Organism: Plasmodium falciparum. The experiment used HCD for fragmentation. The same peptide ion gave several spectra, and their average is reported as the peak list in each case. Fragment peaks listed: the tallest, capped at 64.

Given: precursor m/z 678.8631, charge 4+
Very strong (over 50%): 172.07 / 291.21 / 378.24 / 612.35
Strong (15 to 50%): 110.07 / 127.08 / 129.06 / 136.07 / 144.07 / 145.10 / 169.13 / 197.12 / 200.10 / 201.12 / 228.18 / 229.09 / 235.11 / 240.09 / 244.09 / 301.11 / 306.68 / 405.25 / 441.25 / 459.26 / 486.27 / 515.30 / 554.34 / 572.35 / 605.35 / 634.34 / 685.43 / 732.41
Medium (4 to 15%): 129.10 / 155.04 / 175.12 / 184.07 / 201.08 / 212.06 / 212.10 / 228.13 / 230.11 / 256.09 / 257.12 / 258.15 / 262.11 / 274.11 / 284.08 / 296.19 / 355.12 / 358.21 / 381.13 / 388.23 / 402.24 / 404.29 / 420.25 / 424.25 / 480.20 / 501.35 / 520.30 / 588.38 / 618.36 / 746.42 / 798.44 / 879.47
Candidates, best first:
1. (+144.10)-LNNFINNNQTQQDIISVPHSK(+144.10) (0.90)
Modified residues: an iTRAQ 4-plex tag on the N-terminus and an iTRAQ 4-plex tag on K21; Formula: C112[13C]6H190N34[15N]2O37; Intensity explained: 35%; Bond coverage: 8 of 20; Order not shown by the fragments: L1-N3, F4-I5, N6-Q11, Q12-I15, S16-V17
Peak labels:
110.07: imm(H)
145.10: cleaved tag
258.15: y3^2+
291.21: y1
306.68: y4^2+
378.24: y2
486.27: b3
515.30: y3
612.35: y4
634.34: y10^2+
746.42: b5
798.44: y6